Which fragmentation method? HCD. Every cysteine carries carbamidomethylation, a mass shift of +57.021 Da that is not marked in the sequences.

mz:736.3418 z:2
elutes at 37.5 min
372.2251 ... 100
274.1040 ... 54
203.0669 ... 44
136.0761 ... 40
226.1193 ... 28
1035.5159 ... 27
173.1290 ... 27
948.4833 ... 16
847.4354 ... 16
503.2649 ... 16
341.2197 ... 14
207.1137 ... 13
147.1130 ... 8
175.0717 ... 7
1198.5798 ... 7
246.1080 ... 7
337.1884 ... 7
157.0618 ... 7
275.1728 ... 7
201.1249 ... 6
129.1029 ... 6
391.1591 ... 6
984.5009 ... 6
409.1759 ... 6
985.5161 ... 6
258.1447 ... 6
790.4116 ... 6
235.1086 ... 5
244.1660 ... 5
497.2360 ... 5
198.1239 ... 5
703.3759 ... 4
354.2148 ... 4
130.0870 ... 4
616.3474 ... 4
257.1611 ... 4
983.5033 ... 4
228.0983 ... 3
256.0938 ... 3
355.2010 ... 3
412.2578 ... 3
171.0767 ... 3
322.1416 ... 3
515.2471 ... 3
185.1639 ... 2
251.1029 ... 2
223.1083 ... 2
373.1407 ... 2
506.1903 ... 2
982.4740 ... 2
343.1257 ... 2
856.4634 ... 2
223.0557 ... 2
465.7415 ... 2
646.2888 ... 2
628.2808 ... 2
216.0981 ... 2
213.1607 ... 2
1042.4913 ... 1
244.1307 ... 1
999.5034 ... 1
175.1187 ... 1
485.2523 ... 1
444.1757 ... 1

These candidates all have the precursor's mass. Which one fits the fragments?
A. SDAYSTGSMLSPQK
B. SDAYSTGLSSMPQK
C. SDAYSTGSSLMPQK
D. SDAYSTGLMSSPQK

C, peptide SDAYSTGSSLMPQK.

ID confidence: confident
Matched peaks: 129.1029 [y1-H2O+], 130.0870 [y1-NH3+], 136.0761 [imm Y], 147.1130 [y1+], 173.1290 [int SL-CO], 175.0717 [a2+], 198.1239 [int PQ-CO], 201.1249 [int SL], 203.0669 [b2+], 207.1137 [int AY-CO], 223.1083 [int YS-CO], 226.1193 [int PQ], 235.1086 [int AY], 246.1080 [a3+], 251.1029 [int YS], 256.0938 [b3-H2O+], 257.1611 [y2-H2O+], 258.1447 [y2-NH3+], 274.1040 [b3+], 275.1728 [y2+], 322.1416 [int AYS], 354.2148 [y3-H2O+], 355.2010 [y3-NH3+], 372.2251 [y3+], 465.7415 [y9-H2O++], 485.2523 [y4-H2O+], 503.2649 [y4+], 506.1903 [b5-H2O+], 616.3474 [y5+], 703.3759 [y6+], 790.4116 [y7+], 847.4354 [y8+], 948.4833 [y9+], 1035.5159 [y10+], 1198.5798 [y11+]